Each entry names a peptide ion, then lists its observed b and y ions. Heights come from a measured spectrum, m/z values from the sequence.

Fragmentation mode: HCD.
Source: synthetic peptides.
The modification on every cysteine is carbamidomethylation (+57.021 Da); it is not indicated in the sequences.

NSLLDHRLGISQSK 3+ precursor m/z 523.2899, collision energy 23
147.113	2	y1
202.082	22	b2
234.145	2	y2
315.166	21	b3
418.722	4	b7 2+
428.250	5	b4
444.767	5	y8 2+
449.235	2	y4
475.264	5	b8 2+
513.296	57	y9 2+
543.277	6	b5
560.317	1	b10 2+
570.810	41	y10 2+
619.341	5	y6
627.352	100	y11 2+
667.862	3	b12 2+
680.336	1	b6
683.894	88	y12 2+
711.378	5	b13 2+
727.410	19	y13 2+

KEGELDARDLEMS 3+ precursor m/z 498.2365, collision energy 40
106.050	100	y1
237.090	24	y2
258.145	12	b2
315.166	2	b3
444.209	6	b4
450.233	3	b8 2+
507.746	51	b9 2+
557.293	29	b5
564.288	22	b10 2+
628.810	34	b11 2+
672.320	19	b6
1014.485	5	b9
1127.569	2	b10
1256.612	6	b11

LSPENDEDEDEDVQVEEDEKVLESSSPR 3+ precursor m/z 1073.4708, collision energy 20
201.123	28	b2
533.268	35	y5
566.304	15	y10 2+
623.817	15	y11 2+
656.289	28	b6
662.310	13	y6
752.860	39	y13 2+
785.331	19	b7
802.394	32	y14 2+
866.423	51	y15 2+
874.463	19	y8
900.358	14	b8
915.958	22	y16 2+
973.471	21	y17 2+
1037.992	30	y18 2+
1095.506	50	y19 2+
1160.027	37	y20 2+
1217.541	100	y21 2+
1246.627	11	y11
1282.062	54	y22 2+
1339.575	63	y23 2+
1396.597	82	y24 2+
1461.118	22	y25 2+
1509.645	70	y26 2+

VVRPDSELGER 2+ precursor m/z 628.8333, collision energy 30
175.119	86	y1
199.144	9	b2
355.245	45	b3
451.714	9	y8 2+
474.267	47	y4
529.765	9	y9 2+
567.325	71	b5
690.342	66	y6
783.400	39	b7
896.484	12	b8
902.421	100	y8
1082.548	33	b10

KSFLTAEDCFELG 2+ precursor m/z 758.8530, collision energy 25
189.123	99	y2
216.134	3	b2
318.166	9	y3
363.203	5	b3
446.724	2	b8 2+
465.234	4	y4
476.287	34	b4
526.740	13	b9 2+
577.334	25	b5
600.274	25	b10 2+
625.265	3	y5
648.372	19	b6
664.795	87	b11 2+
721.337	28	b12 2+
777.414	24	b7
869.335	2	y7
892.441	17	b8
940.372	5	y8
1041.419	4	y9
1052.472	45	b9
1199.540	37	b10
1328.583	100	b11

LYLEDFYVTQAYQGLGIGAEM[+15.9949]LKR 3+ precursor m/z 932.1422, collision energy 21
277.155	86	b2
390.239	31	b3
519.281	19	b4
634.308	11	b5
726.387	15	y13 2+
761.906	29	y14 2+
781.377	20	b6
825.935	23	y15 2+
876.459	92	y16 2+
925.993	42	y17 2+
944.440	17	b7
1007.525	100	y18 2+
1043.508	13	b8
1081.059	51	y19 2+
1138.573	66	y20 2+
1203.094	82	y21 2+
1259.636	99	y22 2+

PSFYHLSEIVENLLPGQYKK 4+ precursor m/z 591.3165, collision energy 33
147.113	8	y1
185.092	5	b2
275.208	2	y2
316.645	2	b5 2+
332.160	1	b3
360.706	19	y6 2+
416.703	2	b7 2+
417.248	1	y7 2+
438.271	4	y3
481.224	13	b8 2+
537.766	27	b9 2+
566.330	1	y4
587.301	14	b10 2+
623.347	7	y16 3+
623.351	7	y5
632.283	5	b5
651.822	25	b11 2+
708.843	24	b12 2+
720.404	100	y6
745.367	6	b6
832.399	3	b7
833.488	7	y7
961.441	12	b8
1074.526	18	b9
1173.594	8	b10
1302.636	7	b11
1416.679	4	b12

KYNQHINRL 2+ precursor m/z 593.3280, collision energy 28
402.246	49	y3
515.330	34	y4
527.781	38	b8 2+
529.281	65	y8 2+
652.389	52	y5
671.326	34	b5
894.490	100	y7
1057.554	48	y8

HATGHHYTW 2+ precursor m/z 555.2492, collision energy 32
205.097	28	y1
209.103	79	b2
306.145	40	y2
310.151	7	b3
321.149	95	b6 2+
367.172	9	b4
402.680	53	b7 2+
451.201	6	y7 2+
453.204	28	b8 2+
504.231	100	b5
606.267	20	y4
641.290	43	b6
743.326	6	y5
804.354	16	b7
901.395	25	y7
972.432	22	y8

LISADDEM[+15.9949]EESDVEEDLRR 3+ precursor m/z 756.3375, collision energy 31
175.119	20	y1
227.175	24	b2
314.207	5	b3
444.304	9	y3
559.775	7	y9 2+
624.297	7	y10 2+
688.818	7	y11 2+
762.336	10	y12 2+
826.857	9	y13 2+
884.371	16	y14 2+
916.485	10	y7
941.884	18	y15 2+
977.403	19	y16 2+
1020.919	100	y17 2+
1077.461	6	y18 2+

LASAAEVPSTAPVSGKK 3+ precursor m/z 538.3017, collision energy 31
147.113	16	y1
185.128	42	b2
272.160	5	b3
308.195	14	y6 2+
343.198	6	b4
414.235	3	b5
419.261	6	y4
486.280	73	y10 2+
535.814	13	y11 2+
543.277	12	b6
615.382	49	y6
635.854	13	y13 2+
642.346	12	b7
671.372	6	y14 2+
686.420	10	y7
714.888	23	y15 2+
750.407	12	y16 2+
787.467	11	y8
874.499	15	y9
971.552	100	y10
1070.620	7	y11
1199.663	4	y12